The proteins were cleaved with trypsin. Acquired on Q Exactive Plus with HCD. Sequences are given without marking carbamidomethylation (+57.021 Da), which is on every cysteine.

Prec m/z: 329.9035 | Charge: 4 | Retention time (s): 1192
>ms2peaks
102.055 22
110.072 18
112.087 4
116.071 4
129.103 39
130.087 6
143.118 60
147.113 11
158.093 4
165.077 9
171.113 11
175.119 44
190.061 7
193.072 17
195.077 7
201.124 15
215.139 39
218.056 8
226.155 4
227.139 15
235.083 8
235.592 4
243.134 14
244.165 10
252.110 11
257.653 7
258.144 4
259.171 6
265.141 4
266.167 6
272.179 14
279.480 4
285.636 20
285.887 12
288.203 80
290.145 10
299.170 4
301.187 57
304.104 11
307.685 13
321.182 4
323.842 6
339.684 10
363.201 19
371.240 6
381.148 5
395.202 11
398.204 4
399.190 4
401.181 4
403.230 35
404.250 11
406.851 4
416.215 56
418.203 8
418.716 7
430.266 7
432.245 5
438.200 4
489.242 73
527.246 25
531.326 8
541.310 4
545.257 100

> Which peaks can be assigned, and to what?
{"y1": 175.119, "y2": 288.203, "y3": 403.230, "y4": 531.326, "y4 2+": 266.167, "y5 2+": 339.684, "b2": 252.110, "b3": 381.148, "y1-NH3": 158.093, "y4-NH3 2+": 257.653, "y5-CH4SO 2+": 307.685, "y6-H2O 2+": 395.202, "b2-NH3": 235.083, "imm E": 102.055, "imm H": 110.072, "imm R-NH3": 112.087}

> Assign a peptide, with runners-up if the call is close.
NHEEEM(ox)KDLR
Certainty: 99%
Lower-ranked matches: -

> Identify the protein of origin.
Keratin, type I cytoskeletal 10 (KRT10, P13645, Homo sapiens), residues 286 to 295.